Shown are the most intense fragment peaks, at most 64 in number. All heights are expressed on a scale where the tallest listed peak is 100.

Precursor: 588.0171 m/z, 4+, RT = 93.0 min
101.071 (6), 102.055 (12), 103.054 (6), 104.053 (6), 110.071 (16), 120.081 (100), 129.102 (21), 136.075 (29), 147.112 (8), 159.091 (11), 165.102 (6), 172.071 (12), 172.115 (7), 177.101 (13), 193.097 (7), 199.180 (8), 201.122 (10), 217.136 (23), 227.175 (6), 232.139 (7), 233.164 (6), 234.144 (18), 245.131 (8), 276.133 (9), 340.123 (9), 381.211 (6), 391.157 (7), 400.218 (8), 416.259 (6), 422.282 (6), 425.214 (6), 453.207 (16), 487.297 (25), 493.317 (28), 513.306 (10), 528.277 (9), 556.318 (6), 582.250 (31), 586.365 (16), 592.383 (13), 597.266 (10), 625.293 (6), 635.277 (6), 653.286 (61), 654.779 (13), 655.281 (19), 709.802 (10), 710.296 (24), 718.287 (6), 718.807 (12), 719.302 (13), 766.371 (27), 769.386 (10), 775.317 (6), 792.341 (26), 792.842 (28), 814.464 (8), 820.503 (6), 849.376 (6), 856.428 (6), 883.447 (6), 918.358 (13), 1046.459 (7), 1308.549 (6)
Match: HSDLEALFQDFKDC(cam)DFFSK [secure]
Chemical formula: C106H149N25O34S
Monoisotopic mass: 2348.0419 Da
Matched intensity: 61%
From protein: Bridge-like lipid transfer protein family member 3B (BLTP3B, A0JNW5)
Residues: 620-638
Taxon: Homo sapiens
Order not fixed by the main ion series: H1-D3, D13-D15
Fragment assignments:
imm Q	101.071
imm E	102.055
imm H	110.071
imm F	120.081
y1-H2O	129.102
y1	147.112
y2	234.144
internal-FQ	276.133
b3	340.123
y3	381.211
internal-FQD	391.157
a4	425.214
b4	453.207
y4	528.277
b5	582.250
y9++	597.266
y5-H2O	625.293
b6-H2O	635.277
b6	653.286
y10++	654.779
y10++ M+1	655.281
y11-H2O++	709.802
y11-NH3++	710.296
y11++	718.807
b7	766.371
y12++	792.341
y12++ M+1	792.842
y7	918.358
y8	1046.459
y10	1308.549

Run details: The sample was sourced from Homo sapiens. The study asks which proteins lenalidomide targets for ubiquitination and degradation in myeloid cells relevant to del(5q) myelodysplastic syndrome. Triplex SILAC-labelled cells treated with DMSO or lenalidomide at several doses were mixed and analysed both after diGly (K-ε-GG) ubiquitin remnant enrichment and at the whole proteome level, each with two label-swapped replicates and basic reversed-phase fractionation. Conditions of this sample: extract: whole proteome; method: triplex SILAC (light/medium/heavy), basic reversed-phase fractionation, Q Exactive; silac mix: light lenalidomide 1 uM, medium lenalidomide 10 uM, heavy DMSO; fraction: 17. Digest: trypsin. Fragmentation by HCD.